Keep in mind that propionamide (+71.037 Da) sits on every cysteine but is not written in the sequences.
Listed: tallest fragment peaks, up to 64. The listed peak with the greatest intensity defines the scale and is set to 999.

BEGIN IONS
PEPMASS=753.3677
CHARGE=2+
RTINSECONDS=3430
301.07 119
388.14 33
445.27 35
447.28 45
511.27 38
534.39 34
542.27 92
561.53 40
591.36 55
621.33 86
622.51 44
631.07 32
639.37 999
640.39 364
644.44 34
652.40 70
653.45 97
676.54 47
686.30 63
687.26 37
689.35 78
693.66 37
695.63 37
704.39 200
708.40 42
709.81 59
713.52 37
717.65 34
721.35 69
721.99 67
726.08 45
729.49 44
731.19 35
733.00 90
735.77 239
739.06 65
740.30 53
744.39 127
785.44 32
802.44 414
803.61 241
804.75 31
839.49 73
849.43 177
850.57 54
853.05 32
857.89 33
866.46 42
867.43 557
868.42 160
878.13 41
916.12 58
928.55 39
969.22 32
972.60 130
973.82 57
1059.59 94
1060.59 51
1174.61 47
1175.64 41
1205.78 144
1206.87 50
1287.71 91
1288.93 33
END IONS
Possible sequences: {"AM(ox)LDSGIYPPGSPGK": "99%"}
Modified residues: oxidation on M2
Elemental formula: C66H104N16O22S
Share of listed intensity explained: 72%
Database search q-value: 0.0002
Taxon: Homo sapiens
Measured neutral mass: 1504.721 Da
Stretches of unproven order: A1-M2, P13-K15
Fragment matches: 301.07 y3; 388.14 y4; 445.27 y5; 447.28 b4; 534.39 b5; 542.27 y6; 591.36 b6; 621.33 y7-H2O; 622.51 y7-H2O isotope; 639.37 y7; 640.39 y7 isotope; 644.44 y13(2+); 686.30 b7-H2O; 687.26 b7-H2O isotope; 704.39 b7; 744.39 prec-H2O(2+); 785.44 y8-NH3; 802.44 y8; 803.61 y8 isotope; 849.43 b8-H2O; 850.57 b8-H2O isotope; 867.43 b8; 868.42 b8 isotope; 972.60 y10; 1059.59 y11; 1060.59 y11 isotope; 1174.61 y12; 1175.64 y12 isotope; 1205.78 b12; 1206.87 b12 isotope; 1287.71 y13

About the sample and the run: The biological source of the sample is Homo sapiens. Recorded for this sample: material: neurons. Enzyme used for proteolysis: trypsin. Acquisition details: instrument LTQ Orbitrap Velos, fragmentation CID. Expect fragment mass errors of up to 0.5 m/z.